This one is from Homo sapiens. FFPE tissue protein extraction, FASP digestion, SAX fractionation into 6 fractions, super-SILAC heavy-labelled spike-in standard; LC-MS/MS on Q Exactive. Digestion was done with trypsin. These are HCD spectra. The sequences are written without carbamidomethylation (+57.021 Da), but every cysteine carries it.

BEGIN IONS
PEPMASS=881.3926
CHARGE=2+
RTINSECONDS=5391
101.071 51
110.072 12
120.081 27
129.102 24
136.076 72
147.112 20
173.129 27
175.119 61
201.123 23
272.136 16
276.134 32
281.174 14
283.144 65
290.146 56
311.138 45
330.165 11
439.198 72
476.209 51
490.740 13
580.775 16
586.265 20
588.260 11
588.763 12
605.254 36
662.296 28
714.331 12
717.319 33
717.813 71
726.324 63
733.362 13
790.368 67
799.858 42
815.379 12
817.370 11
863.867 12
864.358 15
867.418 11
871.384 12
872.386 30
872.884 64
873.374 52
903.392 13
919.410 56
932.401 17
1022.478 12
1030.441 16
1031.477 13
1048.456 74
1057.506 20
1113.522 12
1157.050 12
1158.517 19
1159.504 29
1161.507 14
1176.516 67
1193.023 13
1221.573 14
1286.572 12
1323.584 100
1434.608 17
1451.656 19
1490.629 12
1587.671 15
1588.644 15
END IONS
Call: YFQFQEEGKEGEN[Deamidated]R
Assignment confidence: 99%
Alternative assignments: none found
Modified residues: deamidation on N13
Theoretical neutral mass: 1760.7642 Da
Precursor error: +3.7 ppm
Explained intensity: 73%
Source protein: Actin-related protein 2/3 complex subunit 2 (ARPC2, O15144)
Neutral mass: 1760.771 Da
Order not fixed by the main ion series: G8-K9, G11-E12
Marked peaks:
- 101.071: imm Q
- 120.081: imm F
- 136.076: imm Y
- 175.119: y1
- 272.136: y2-18
- 276.134: internal FQ
- 283.144: a2
- 290.146: y2
- 311.138: b2
- 439.198: b3
- 476.209: y4
- 586.265: b4
- 588.763: y10(2+)
- 605.254: y5
- 662.296: y11(2+)
- 714.331: b5
- 717.319: y12-18(2+)
- 717.813: y12-17(2+)
- 726.324: y12(2+)
- 790.368: y7
- 799.858: y13(2+)
- 872.386: precursor-18(2+)
- 872.884: precursor-17(2+)
- 919.410: y8
- 1030.441: y9-18
- 1048.456: y9
- 1176.516: y10
- 1286.572: b10
- 1323.584: y11
- 1434.608: y12-17
- 1451.656: y12
- 1587.671: b13